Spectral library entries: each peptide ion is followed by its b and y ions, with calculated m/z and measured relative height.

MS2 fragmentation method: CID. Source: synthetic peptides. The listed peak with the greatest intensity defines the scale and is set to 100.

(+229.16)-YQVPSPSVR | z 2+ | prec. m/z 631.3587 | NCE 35
#1 229.640 1 "y4++"
#2 274.187 3 "y2"
#3 393.234 39 "b1"
#4 458.272 12 "y4"
#5 521.292 91 "b2"
#6 545.304 5 "y5"
#7 620.361 100 "b3"
#8 642.357 98 "y6"
#9 717.413 4 "b4"
#10 741.425 36 "y7"
#11 804.445 56 "b5"
#12 869.484 56 "y8"
#13 988.530 17 "b7"
#14 1087.599 27 "b8"

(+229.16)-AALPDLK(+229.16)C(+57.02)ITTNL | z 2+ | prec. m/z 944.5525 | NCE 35
#1 301.207 12 "b1"
#2 372.244 30 "b2"
#3 485.328 48 "b3"
#4 584.379 8 "b7++"
#5 664.394 14 "b8++"
#6 697.408 52 "b5"
#7 702.392 4 "y10++"
#8 721.355 30 "y6"
#9 771.460 30 "b10++"
#10 810.492 7 "b6"
#11 821.984 22 "b11++"
#12 879.005 100 "b12++"
#13 1078.613 9 "y7"
#14 1167.750 6 "b7"
#15 1191.697 48 "y8"
#16 1306.724 3 "y9"
#17 1327.781 1 "b8"
#18 1403.777 66 "y10"
#19 1440.865 2 "b9"
#20 1516.861 8 "y11"
#21 1587.898 6 "y12"

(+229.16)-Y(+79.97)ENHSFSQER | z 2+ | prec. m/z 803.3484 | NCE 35
#1 304.162 7 "y2"
#2 377.180 5 "y6++"
#3 432.220 8 "y3"
#4 445.709 8 "y7++"
#5 470.692 1 "b5++"
#6 473.200 22 "b1"
#7 519.252 31 "y4"
#8 544.226 3 "b6++"
#9 587.742 6 "b7++"
#10 602.242 28 "b2"
#11 651.771 2 "b8++"
#12 666.321 28 "y5"
#13 716.285 76 "b3"
#14 753.353 100 "y6"
#15 853.344 30 "b4"
#16 890.411 24 "y7"
#17 940.376 5 "b5"
#18 1004.454 26 "y8"
#19 1087.445 7 "b6"
#20 1133.497 13 "y9"
#21 1174.477 3 "b7"
#22 1302.535 3 "b8"
#23 1431.578 31 "b9"

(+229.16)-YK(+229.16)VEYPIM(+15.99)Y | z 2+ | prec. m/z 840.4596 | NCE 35
#1 329.117 16 "y2"
#2 393.234 3 "b1"
#3 442.201 1 "y3"
#4 489.805 28 "b4++"
#5 539.253 35 "y4"
#6 571.337 45 "b5++"
#7 619.863 32 "b6++"
#8 676.405 89 "b7++"
#9 702.317 25 "y5"
#10 749.923 100 "b8++"
#11 750.491 48 "b2"
#12 831.359 8 "y6"
#13 849.560 7 "b3"
#14 930.428 1 "y7"
#15 978.602 48 "b4"
#16 1141.666 98 "b5"
#17 1238.719 2 "b6"
#18 1287.686 2 "y8"
#19 1351.803 22 "b7"

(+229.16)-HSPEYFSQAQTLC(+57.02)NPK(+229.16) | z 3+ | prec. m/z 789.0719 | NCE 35
#1 367.229 2 "b1"
#2 374.205 2 "y4++"
#3 376.276 17 "y1"
#4 422.214 2 "b5++"
#5 454.261 3 "b2"
#6 473.328 57 "y2"
#7 481.271 3 "y6++"
#8 495.748 4 "b6++"
#9 539.264 1 "b7++"
#10 545.300 4 "y7++"
#11 580.818 2 "y8++"
#12 587.371 27 "y3"
#13 603.293 15 "b8++"
#14 638.812 35 "b9++"
#15 644.848 2 "y9++"
#16 680.357 5 "b4"
#17 688.364 5 "y10++"
#18 702.841 39 "b10++"
#19 747.402 63 "y4"
#20 753.365 55 "b11++"
#21 761.898 12 "y11++"
#22 809.907 16 "b12++"
#23 843.420 5 "b5"
#24 860.486 22 "y5"
#25 889.922 38 "b13++"
#26 946.944 100 "b14++"
#27 956.477 1 "y14++"
#28 961.534 20 "y6"
#29 990.488 11 "b6"
#30 995.470 6 "b15++"
#31 999.993 2 "y15++"
#32 1077.520 3 "b7"
#33 1089.592 8 "y7"
#34 1160.630 3 "y8"
#35 1205.579 6 "b8"
#36 1276.616 7 "b9"
#37 1404.675 4 "b10"

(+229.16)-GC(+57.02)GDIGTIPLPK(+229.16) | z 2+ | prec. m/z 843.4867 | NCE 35
#1 376.276 6 "y1"
#2 447.222 3 "b2"
#3 473.328 100 "y2"
#4 504.244 2 "b3"
#5 586.413 3 "y3"
#6 619.271 63 "b4"
#7 620.379 8 "y10++"
#8 683.465 92 "y4"
#9 732.355 15 "b5"
#10 789.376 9 "b6"
#11 796.549 10 "y5"
#12 890.424 26 "b7"
#13 897.597 3 "y6"
#14 954.619 14 "y7"
#15 1003.508 60 "b8"
#16 1067.703 26 "y8"
#17 1100.561 4 "b9"
#18 1182.729 1 "y9"
#19 1213.645 45 "b10"
#20 1239.751 2 "y10"
#21 1399.782 1 "y11"

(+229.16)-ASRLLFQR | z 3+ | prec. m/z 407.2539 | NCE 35
#1 175.119 23 "y1"
#2 225.627 2 "y3++"
#3 272.674 40 "b3++"
#4 282.169 2 "y4++"
#5 301.207 8 "b1"
#6 303.178 12 "y2"
#7 329.216 7 "b4++"
#8 338.711 1 "y5++"
#9 385.758 41 "b5++"
#10 388.239 34 "b2"
#11 416.761 6 "y6++"
#12 450.246 54 "y3"
#13 459.292 55 "b6++"
#14 460.277 22 "y7++"
#15 523.321 100 "b7++"
#16 544.340 1 "b3"
#17 563.330 27 "y4"
#18 657.424 3 "b4"
#19 676.414 21 "y5"

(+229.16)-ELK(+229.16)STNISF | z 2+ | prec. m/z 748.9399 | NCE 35
#1 359.213 6 "b1"
#2 458.797 4 "b4++"
#3 472.297 3 "b2"
#4 509.321 7 "b5++"
#5 566.342 100 "b6++"
#6 581.293 4 "y5"
#7 622.884 60 "b7++"
#8 666.400 49 "b8++"
#9 829.555 4 "b3"
#10 916.587 1 "b4"
#11 1017.634 1 "b5"
#12 1025.583 5 "y7"
#13 1131.677 3 "b6"
#14 1138.667 7 "y8"

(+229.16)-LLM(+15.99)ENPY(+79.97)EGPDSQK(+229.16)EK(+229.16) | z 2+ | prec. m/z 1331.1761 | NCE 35
#1 376.276 2 "y1"
#2 456.338 6 "b2"
#3 505.318 2 "y2"
#4 603.374 4 "b3"
#5 732.416 11 "b4"
#6 846.459 47 "b5"
#7 859.924 5 "y10++"
#8 862.576 10 "y3"
#9 908.450 7 "y11++"
#10 943.512 2 "b6"
#11 965.472 3 "y12++"
#12 990.635 4 "y4"
#13 1029.993 3 "y13++"
#14 1077.667 100 "y5"
#15 1079.021 41 "b14++"
#16 1103.511 3 "y14++"
#17 1143.542 11 "b15++"
#18 1160.053 5 "y15++"
#19 1186.542 5 "b7"
#20 1192.694 3 "y6"
#21 1289.747 26 "y7"
#22 1315.584 9 "b8"
#23 1346.768 32 "y8"
#24 1372.606 2 "b9"
#25 1475.811 5 "y9"
#26 1584.685 38 "b11"
#27 1718.840 13 "y10"
#28 1799.776 1 "b13"
#29 1815.893 36 "y11"
#30 1929.936 8 "y12"

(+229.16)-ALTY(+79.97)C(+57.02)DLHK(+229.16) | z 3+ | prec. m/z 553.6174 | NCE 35
#1 188.642 1 "y1++"
#2 257.171 71 "y2++"
#3 301.207 5 "b1"
#4 313.713 79 "y3++"
#5 371.226 14 "y4++"
#6 376.276 100 "y1"
#7 414.291 8 "b2"
#8 451.242 4 "y5++"
#9 513.335 56 "y2"
#10 515.339 20 "b3"
#11 572.757 4 "y6++"
#12 623.280 7 "y7++"
#13 626.419 6 "y3"
#14 642.288 38 "b8++"
#15 679.823 9 "y8++"
#16 741.446 7 "y4"
#17 758.369 11 "b4"
#18 901.476 1 "y5"
#19 918.399 3 "b5"
#20 1033.426 65 "b6"
#21 1146.510 25 "b7"

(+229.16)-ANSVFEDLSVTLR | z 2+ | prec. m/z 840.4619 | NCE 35
#1 288.203 1 "y2"
#2 301.207 5 "b1"
#3 344.721 2 "y6++"
#4 389.251 1 "y3"
#5 415.250 6 "b2"
#6 488.319 2 "y4"
#7 502.282 8 "b3"
#8 575.351 4 "y5"
#9 601.351 13 "b4"
#10 688.435 100 "y6"
#11 748.419 11 "b5"
#12 803.462 14 "y7"
#13 877.462 13 "b6"
#14 932.505 5 "y8"
#15 992.489 82 "b7"
#16 1079.573 12 "y9"
#17 1105.573 4 "b8"
#18 1178.642 5 "y10"
#19 1192.605 3 "b9"
#20 1265.674 4 "y11"
#21 1291.673 3 "b10"
#22 1379.717 5 "y12"
#23 1392.721 2 "b11"
#24 1505.805 2 "b12"

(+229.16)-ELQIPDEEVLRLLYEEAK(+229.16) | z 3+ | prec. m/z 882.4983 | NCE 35
#1 359.213 16 "b1"
#2 376.276 9 "y1"
#3 447.313 18 "y2"
#4 472.297 15 "b2"
#5 576.355 16 "y3"
#6 600.355 54 "b3"
#7 625.869 3 "y8++"
#8 682.411 4 "y9++"
#9 705.398 12 "y4"
#10 713.440 61 "b4"
#11 731.945 25 "y10++"
#12 776.433 21 "b11++"
#13 796.466 19 "y11++"
#14 810.492 3 "b5"
#15 832.975 7 "b12++"
#16 860.988 100 "y12++"
#17 868.461 24 "y5"
#18 889.517 8 "b13++"
#19 918.501 4 "y13++"
#20 925.519 46 "b6"
#21 967.028 53 "y14++"
#22 971.048 9 "b14++"
#23 981.545 12 "y6"
#24 1023.570 15 "y15++"
#25 1035.570 12 "b15++"
#26 1054.562 9 "b7"
#27 1087.599 18 "y16++"
#28 1094.630 15 "y7"
#29 1100.091 36 "b16++"
#30 1135.609 5 "b17++"
#31 1144.141 54 "y17++"
#32 1183.604 14 "b8"
#33 1250.731 1 "y8"
#34 1282.673 5 "b9"
#35 1363.815 1 "y9"
#36 1395.757 3 "b10"
#37 1591.926 1 "y11"
#38 1720.968 2 "y12"
#39 1778.026 4 "b13"
#40 1933.048 4 "y14"